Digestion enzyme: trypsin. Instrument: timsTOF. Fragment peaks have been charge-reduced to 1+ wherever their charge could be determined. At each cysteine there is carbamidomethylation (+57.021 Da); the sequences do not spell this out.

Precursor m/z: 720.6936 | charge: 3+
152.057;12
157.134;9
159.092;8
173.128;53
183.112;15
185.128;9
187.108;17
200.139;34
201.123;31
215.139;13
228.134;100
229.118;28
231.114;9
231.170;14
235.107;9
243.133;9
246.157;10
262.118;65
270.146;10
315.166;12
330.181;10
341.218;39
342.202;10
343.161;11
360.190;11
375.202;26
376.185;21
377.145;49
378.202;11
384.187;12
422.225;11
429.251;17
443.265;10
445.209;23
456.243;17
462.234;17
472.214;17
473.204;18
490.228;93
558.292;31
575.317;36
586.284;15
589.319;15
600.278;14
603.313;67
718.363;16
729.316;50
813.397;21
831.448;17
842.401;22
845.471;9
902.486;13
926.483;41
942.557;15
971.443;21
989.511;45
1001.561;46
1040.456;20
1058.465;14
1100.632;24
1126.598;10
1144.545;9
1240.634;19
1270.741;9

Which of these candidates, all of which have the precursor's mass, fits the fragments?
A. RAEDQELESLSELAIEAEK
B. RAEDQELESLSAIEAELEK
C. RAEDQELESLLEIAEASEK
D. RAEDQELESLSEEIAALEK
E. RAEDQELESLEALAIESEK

RAEDQELESLSAIEAELEK, option B.

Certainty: 99%
Ions assigned: y5 at 589.319, y6 at 718.363, y7 at 831.448, y8 at 902.486, y9 at 989.511, b4 at 472.214, b5 at 600.278, b6 at 729.316, b7 at 842.401, b8 at 971.443, b9 at 1058.465, b10++ at 586.284, b9-H2O at 1040.456